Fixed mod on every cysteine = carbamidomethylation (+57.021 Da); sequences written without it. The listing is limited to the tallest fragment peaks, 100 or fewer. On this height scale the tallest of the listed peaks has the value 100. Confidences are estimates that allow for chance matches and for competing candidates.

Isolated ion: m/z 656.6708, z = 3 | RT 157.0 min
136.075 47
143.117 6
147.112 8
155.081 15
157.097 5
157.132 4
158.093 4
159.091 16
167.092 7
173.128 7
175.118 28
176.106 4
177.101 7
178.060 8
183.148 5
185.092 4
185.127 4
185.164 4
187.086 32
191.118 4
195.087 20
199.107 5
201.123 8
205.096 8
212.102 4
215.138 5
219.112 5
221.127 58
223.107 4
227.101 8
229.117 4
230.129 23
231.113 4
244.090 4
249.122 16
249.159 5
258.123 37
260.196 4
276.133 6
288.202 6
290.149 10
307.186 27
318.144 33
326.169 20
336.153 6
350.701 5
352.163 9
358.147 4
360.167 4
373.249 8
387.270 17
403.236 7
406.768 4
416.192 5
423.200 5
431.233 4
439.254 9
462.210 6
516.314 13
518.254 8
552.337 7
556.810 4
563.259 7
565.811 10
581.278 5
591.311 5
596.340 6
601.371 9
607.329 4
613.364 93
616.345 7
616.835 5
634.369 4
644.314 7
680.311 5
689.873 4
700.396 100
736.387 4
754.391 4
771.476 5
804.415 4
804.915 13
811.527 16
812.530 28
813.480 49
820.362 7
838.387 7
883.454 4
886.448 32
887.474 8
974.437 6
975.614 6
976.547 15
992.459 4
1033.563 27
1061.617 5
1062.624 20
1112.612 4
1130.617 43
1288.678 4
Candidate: AWFGFAGTPGYLSPEVLR 0.99
Elemental formula: C95H134N22O24; Monoisotopic mass: 1966.9941 Da; Error: -1.8 ppm; Share of listed intensity explained: 61%; Measured neutral mass: 1966.991 Da; Specificity: one end was not made by the enzyme; Stretches of unproven order: A1-W2, F3-G4, F5-A6, G7-T8
Ions assigned: {"136.075": "Imm-Y", "155.081": "int PG", "157.097": "int SP-CO", "158.093": "y1-NH3+", "159.091": "Imm-W", "173.128": "int LS-CO", "175.118": "y1+", "177.101": "int FG-CO", "185.092": "int SP", "191.118": "int FA-CO", "199.107": "int TP", "201.123": "int LS", "205.096": "int FG", "219.112": "int FA", "227.101": "int PE", "229.117": "int EV", "230.129": "a2+", "258.123": "b2+", "276.133": "int GFA", "288.202": "y2+", "307.186": "y5++", "318.144": "int PGY", "326.169": "int PEV", "350.701": "y6++", "352.163": "int FGF", "387.270": "y3+", "423.200": "int FGFA", "439.254": "int PEVL", "462.210": "b4+", "516.314": "y4+", "556.810": "y10-H2O++", "565.811": "y10++", "596.340": "y5-NH3+", "607.329": "y11-H2O++", "613.364": "y5+", "680.311": "b6+", "700.396": "y6+", "813.480": "y7+", "838.387": "b8+", "976.547": "y8+", "992.459": "b10+", "1033.563": "y9+", "1112.612": "y10-H2O+", "1130.617": "y10+", "1288.678": "y12+"}

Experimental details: Organism(s): Mus musculus. Sample details: genotype: wild type. For digestion, trypsin was used. Recorded with HCD fragmentation (instrument: Q Exactive Plus).